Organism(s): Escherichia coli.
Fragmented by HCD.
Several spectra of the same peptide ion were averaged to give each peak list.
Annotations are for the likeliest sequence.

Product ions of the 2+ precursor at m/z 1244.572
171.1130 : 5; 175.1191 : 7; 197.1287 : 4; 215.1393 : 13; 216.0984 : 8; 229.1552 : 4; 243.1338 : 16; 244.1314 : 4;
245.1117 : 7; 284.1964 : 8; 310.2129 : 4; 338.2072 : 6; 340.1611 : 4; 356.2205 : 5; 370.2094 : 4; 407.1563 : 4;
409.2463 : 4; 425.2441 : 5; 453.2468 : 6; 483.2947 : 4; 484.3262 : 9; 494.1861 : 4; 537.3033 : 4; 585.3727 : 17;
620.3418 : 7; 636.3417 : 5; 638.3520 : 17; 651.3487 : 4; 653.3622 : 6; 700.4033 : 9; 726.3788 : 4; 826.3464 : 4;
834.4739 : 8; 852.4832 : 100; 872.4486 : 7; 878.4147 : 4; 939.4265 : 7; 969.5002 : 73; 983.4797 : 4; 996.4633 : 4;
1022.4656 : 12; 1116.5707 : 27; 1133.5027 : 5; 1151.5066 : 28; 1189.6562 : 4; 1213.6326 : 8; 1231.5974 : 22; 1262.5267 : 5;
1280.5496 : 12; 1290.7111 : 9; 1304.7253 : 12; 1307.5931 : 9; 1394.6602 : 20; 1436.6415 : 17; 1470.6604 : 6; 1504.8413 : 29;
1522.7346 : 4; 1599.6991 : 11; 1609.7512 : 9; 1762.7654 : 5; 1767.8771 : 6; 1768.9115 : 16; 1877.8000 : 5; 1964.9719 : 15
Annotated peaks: y5 at 826.3464; y6 at 939.4265; y8 at 1151.5066; y9 at 1280.5496; y11 at 1436.6415; y12 at 1599.6991; y13 at 1762.7654; y14 at 1877.8000; b2 at 171.1130; b3 at 284.1964; b6 at 483.2947; b8 at 726.3788; y8-H2O at 1133.5027
Leading candidate: VALAGAQDYYGVEPDLTC[Glutathione]LGK
P(correct): 0.99
Matched intensity: 16%
Bond coverage: 11 of 20